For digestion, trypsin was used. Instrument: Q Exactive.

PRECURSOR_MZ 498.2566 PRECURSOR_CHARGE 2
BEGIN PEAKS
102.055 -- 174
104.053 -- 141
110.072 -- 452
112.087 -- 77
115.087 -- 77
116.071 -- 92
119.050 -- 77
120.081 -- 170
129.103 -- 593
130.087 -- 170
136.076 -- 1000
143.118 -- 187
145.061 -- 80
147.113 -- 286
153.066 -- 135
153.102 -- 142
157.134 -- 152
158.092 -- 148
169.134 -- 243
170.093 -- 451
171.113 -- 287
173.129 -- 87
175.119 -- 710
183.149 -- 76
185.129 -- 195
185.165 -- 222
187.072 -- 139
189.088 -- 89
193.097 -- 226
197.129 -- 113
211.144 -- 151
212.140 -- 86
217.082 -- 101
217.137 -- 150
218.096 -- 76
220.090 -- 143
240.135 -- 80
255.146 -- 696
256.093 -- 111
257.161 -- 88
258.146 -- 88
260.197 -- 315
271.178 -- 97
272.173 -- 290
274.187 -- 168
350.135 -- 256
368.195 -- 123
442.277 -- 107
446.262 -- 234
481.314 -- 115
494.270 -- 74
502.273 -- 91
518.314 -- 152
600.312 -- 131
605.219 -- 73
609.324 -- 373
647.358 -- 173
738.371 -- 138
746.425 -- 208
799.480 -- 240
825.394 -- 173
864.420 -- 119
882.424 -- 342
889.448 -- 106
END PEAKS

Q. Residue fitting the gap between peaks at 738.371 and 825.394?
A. Difference 87.023, in line with serine (S) (residue mass 87.032).

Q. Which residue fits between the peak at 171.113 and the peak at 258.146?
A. Gap 87.033: serine (S), residue mass 87.032.

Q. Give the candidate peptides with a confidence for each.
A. LGSEYGELK
Chance of being right: 0.99

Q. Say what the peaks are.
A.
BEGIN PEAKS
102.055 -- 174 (immonium E)
104.053 -- 141 (none)
110.072 -- 452 (none)
112.087 -- 77 (none)
115.087 -- 77 (none)
116.071 -- 92 (none)
119.050 -- 77 (none)
120.081 -- 170 (none)
129.103 -- 593 (y1-H2O)
130.087 -- 170 (y1-NH3)
136.076 -- 1000 (immonium Y)
143.118 -- 187 (a2)
145.061 -- 80 (none)
147.113 -- 286 (y1)
153.066 -- 135 (none)
153.102 -- 142 (b2-H2O)
157.134 -- 152 (none)
158.092 -- 148 (none)
169.134 -- 243 (none)
170.093 -- 451 (none)
171.113 -- 287 (b2)
173.129 -- 87 (none)
175.119 -- 710 (none)
183.149 -- 76 (none)
185.129 -- 195 (none)
185.165 -- 222 (none)
187.072 -- 139 (none)
189.088 -- 89 (none)
193.097 -- 226 (none)
197.129 -- 113 (none)
211.144 -- 151 (none)
212.140 -- 86 (none)
217.082 -- 101 (none)
217.137 -- 150 (none)
218.096 -- 76 (none)
220.090 -- 143 (none)
240.135 -- 80 (b3-H2O)
255.146 -- 696 (none)
256.093 -- 111 (none)
257.161 -- 88 (none)
258.146 -- 88 (b3)
260.197 -- 315 (y2)
271.178 -- 97 (none)
272.173 -- 290 (none)
274.187 -- 168 (none)
350.135 -- 256 (internal EYG)
368.195 -- 123 (none)
442.277 -- 107 (none)
446.262 -- 234 (y4)
481.314 -- 115 (none)
494.270 -- 74 (none)
502.273 -- 91 (none)
518.314 -- 152 (none)
600.312 -- 131 (none)
605.219 -- 73 (none)
609.324 -- 373 (y5)
647.358 -- 173 (none)
738.371 -- 138 (y6)
746.425 -- 208 (none)
799.480 -- 240 (none)
825.394 -- 173 (y7)
864.420 -- 119 (y8-H2O)
882.424 -- 342 (y8)
889.448 -- 106 (none)
END PEAKS

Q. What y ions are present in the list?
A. y1, y2, y4, y5, y6, y7 and y8.

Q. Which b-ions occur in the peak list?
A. b2 and b3.